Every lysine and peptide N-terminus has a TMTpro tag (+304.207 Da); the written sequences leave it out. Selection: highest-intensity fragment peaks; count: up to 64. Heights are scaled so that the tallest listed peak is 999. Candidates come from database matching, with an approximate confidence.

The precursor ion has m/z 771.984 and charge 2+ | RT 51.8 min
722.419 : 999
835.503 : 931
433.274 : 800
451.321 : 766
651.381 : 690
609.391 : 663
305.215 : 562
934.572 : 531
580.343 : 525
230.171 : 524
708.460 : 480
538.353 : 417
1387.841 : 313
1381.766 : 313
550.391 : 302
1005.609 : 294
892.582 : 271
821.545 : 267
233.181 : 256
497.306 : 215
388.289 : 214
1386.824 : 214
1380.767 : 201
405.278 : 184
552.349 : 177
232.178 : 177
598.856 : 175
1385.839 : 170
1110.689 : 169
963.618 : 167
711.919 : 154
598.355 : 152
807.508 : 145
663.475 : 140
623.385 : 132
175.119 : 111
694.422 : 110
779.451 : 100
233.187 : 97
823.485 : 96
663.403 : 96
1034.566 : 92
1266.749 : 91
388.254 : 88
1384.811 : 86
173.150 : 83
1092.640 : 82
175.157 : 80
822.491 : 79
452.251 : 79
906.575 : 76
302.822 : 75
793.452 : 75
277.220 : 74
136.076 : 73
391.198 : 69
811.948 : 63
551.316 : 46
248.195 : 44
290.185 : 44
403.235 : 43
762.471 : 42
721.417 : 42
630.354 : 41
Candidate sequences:
1. QFAALVASK (0.99)
Molecular formula: C59[13C]14H121N13[15N]4O18
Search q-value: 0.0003
Protein match: 26S proteasome non-ATPase regulatory subunit 1 (Psmd1, Q3TXS7)
Taxon: Mus musculus
Precursor neutral mass: 1541.953 Da
Peaks accounted for: 305.215: whole tag, 403.235: internal FAAL, 405.278: a1, 433.274: b1, 451.321: y1, 538.353: y2, 552.349: a2, 580.343: b2, 609.391: y3, 623.385: a3, 651.381: b3, 694.422: a4, 708.460: y4, 722.419: b4, 807.508: a5, 821.545: y5, 835.503: b5, 892.582: y6, 906.575: a6, 934.572: b6, 963.618: y7, 1005.609: b7, 1092.640: b8, 1110.689: y8

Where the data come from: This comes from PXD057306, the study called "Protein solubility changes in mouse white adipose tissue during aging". The sample is from Mus musculus. Recorded for this sample: run type: fraction series; material: white adipose tissue; fraction: basic pH reverse phase fraction 40. The protease here was trypsin. Note that the data were acquired on Q Exactive HF with HCD fragmentation.